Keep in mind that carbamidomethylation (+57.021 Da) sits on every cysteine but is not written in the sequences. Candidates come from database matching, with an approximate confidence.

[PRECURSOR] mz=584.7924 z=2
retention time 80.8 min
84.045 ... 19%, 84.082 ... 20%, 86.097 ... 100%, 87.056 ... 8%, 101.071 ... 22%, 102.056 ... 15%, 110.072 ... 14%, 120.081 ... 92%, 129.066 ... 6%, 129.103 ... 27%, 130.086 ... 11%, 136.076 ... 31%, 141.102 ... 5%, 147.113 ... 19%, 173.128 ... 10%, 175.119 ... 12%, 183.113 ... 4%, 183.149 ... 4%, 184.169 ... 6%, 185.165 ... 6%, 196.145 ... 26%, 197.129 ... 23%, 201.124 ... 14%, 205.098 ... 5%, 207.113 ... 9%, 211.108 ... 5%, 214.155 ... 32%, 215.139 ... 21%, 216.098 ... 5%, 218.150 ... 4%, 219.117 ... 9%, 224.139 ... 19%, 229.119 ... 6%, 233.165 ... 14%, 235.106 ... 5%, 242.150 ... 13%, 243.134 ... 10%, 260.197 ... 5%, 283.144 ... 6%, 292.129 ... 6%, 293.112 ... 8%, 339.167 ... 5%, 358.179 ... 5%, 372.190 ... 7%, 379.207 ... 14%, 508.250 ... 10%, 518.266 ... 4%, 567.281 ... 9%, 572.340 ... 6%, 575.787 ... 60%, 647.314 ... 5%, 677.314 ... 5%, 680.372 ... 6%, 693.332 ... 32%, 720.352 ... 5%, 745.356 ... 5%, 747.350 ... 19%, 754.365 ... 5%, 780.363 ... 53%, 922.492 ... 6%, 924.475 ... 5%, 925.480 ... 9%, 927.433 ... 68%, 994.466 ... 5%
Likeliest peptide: QLFSGQEGFR (confident)
Formula: C52H77N15O16
Theoretical neutral mass: 1167.5673 Da
Share of listed intensity explained: 58%
Bond coverage: 6 of 9
Source protein: Protein WHI3 (WHI3, P34761)
Protein positions: 556-565
Neutral mass: 1167.570 Da
Fragment annotation:
84.045 ... 19% E-H2O immonium, 84.082 ... 20% unknown, 86.097 ... 100% L/I immonium, 87.056 ... 8% unknown, 101.071 ... 22% a(1), 102.056 ... 15% E immonium, 110.072 ... 14% unknown, 120.081 ... 92% F immonium, 129.066 ... 6% unknown, 129.103 ... 27% unknown, 130.086 ... 11% unknown, 136.076 ... 31% unknown, 141.102 ... 5% unknown, 147.113 ... 19% unknown, 173.128 ... 10% unknown, 175.119 ... 12% y(1), 183.113 ... 4% unknown, 183.149 ... 4% unknown, 184.169 ... 6% unknown, 185.165 ... 6% unknown, 196.145 ... 26% unknown, 197.129 ... 23% unknown, 201.124 ... 14% unknown, 205.098 ... 5% int. GF, 207.113 ... 9% int. FS-CO, 211.108 ... 5% unknown, 214.155 ... 32% a(2), 215.139 ... 21% unknown, 216.098 ... 5% unknown, 218.150 ... 4% unknown, 219.117 ... 9% unknown, 224.139 ... 19% b(2)-H2O, 229.119 ... 6% unknown, 233.165 ... 14% unknown, 235.106 ... 5% int. FS, 242.150 ... 13% b(2), 243.134 ... 10% unknown, 260.197 ... 5% unknown, 283.144 ... 6% unknown, 292.129 ... 6% int. FSG, 293.112 ... 8% unknown, 339.167 ... 5% unknown, 358.179 ... 5% unknown, 372.190 ... 7% b(3)-NH3, 379.207 ... 14% y(3), 508.250 ... 10% y(4), 518.266 ... 4% unknown, 567.281 ... 9% unknown, 572.340 ... 6% unknown, 575.787 ... 60% p-H2O²⁺, 647.314 ... 5% unknown, 677.314 ... 5% unknown, 680.372 ... 6% unknown, 693.332 ... 32% y(6), 720.352 ... 5% unknown, 745.356 ... 5% unknown, 747.350 ... 19% unknown, 754.365 ... 5% unknown, 780.363 ... 53% y(7), 922.492 ... 6% unknown, 924.475 ... 5% unknown, 925.480 ... 9% unknown, 927.433 ... 68% y(8), 994.466 ... 5% b(9)

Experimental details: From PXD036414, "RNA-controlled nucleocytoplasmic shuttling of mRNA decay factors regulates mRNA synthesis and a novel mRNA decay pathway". Taxonomy: Saccharomyces cerevisiae. Recorded for this sample: treatment: anti-FLAG pull-down (bait Xrn1-FLAG); extract: SDS-PAGE in-gel tryptic digest. Proteolytic enzyme: trypsin. Precursors were fragmented using HCD; instrument: Q Exactive.